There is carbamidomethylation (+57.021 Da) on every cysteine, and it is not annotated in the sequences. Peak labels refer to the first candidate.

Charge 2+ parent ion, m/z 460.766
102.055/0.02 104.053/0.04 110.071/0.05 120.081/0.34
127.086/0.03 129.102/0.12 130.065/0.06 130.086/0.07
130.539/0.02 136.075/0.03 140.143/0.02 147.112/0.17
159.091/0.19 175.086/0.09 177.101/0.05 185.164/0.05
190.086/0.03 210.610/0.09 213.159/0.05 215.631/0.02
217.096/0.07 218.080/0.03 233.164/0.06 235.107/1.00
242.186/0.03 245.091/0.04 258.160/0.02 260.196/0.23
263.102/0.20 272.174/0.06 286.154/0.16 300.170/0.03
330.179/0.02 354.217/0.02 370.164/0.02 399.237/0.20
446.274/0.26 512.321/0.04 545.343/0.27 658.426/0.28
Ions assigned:
* 147.11 = y1 +K
* 260.20 = y2 +L
* 446.27 = y3 +W
* 545.34 = y4 +V
* 658.43 = y5 +I
* 263.10 = b2 +DF
* 129.10 = y1-H2O
* 130.09 = y1-NH3
* 242.19 = y2-H2O
* 245.09 = b2-H2O
* 235.11 = a2
* 185.16 = internal IV-CO
* 213.16 = internal IV
* 258.16 = internal VW-CO
* 272.17 = internal WL-CO
* 286.15 = internal VW
* 300.17 = internal WL
* 399.24 = internal IVW
* 512.32 = internal IVWL
* 120.08 = imm F
* 159.09 = imm W
Top candidate: DFIVWLK [very strong, 99%]
Modifications: none
Elemental formula: C47H69N9O10
Calculated mass: 919.5167 Da
Matched intensity: 83%
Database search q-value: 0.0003
Neutral mass: 919.517 Da
Order taken from the database: D1-F2

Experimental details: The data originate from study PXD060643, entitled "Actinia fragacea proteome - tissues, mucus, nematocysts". The sample material stems from Actinia fragacea. Peptides were generated by digestion with trypsin. The mass spectrometer was Q Exactive HF.